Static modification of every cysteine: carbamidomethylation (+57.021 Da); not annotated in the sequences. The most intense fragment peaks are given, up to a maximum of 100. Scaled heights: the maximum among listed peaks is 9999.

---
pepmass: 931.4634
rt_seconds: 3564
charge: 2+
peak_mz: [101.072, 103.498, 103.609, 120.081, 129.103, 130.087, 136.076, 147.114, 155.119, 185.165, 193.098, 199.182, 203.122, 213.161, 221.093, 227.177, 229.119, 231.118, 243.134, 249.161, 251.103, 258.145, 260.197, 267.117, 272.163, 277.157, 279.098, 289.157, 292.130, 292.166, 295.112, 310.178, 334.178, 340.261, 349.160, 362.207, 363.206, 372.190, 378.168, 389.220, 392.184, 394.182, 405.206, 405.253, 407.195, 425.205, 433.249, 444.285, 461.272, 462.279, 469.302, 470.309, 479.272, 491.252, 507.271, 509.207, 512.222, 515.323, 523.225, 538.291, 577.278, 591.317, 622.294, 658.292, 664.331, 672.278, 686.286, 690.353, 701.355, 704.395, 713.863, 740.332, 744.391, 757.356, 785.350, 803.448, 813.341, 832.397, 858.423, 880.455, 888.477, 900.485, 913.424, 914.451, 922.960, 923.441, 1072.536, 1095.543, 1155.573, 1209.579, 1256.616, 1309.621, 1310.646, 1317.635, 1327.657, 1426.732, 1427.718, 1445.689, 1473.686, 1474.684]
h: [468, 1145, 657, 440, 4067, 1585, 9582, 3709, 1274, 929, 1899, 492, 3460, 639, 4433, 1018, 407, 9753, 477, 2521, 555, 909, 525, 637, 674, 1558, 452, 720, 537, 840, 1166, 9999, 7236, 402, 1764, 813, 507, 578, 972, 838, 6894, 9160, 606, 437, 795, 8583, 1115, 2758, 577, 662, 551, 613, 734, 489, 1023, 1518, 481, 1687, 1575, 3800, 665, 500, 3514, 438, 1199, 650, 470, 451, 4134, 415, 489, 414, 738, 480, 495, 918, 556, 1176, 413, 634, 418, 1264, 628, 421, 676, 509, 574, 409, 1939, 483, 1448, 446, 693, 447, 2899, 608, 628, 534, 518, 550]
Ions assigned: 147.114 is y1 +K | 389.220 is y3 +NQ | 577.278 is b4 | 690.353 is b5 +L | 803.448 is b6 +L | 1095.543 is b8 +EY | 1209.579 is b9 +N | 1310.646 is b10 +T | 1473.686 is b11 +Y | 858.423 is b13++ +NQ | 129.103 is y1-H2O | 130.087 is y1-NH3 | 258.145 is y2-NH3 | 372.190 is y3-NH3 | 913.424 is y7-NH3 | 922.960 is prec-NH3++ | 101.072 is immonium Q | 136.076 is immonium Y | 1474.684 is b11 isotope
Best match: YRQELLEYNTYNQK
Probability correct: 90%
PTMs: none; Molecular formula: C83H124N22O27; Calculated mass: 1860.9006 Da; Precursor error: +6.2 ppm; Share of listed intensity explained: 18%; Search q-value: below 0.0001; Source protein: Golgi to ER traffic protein 2 (GET2, P0CB63); Position in protein: 150-163

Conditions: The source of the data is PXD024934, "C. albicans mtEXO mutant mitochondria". Sampled organism(s): Candida albicans. Sample details: material: isolated mitochondria; extract: FASP trypsin digest. Digestion: trypsin. Instrument and fragmentation method: LTQ Orbitrap Elite, HCD.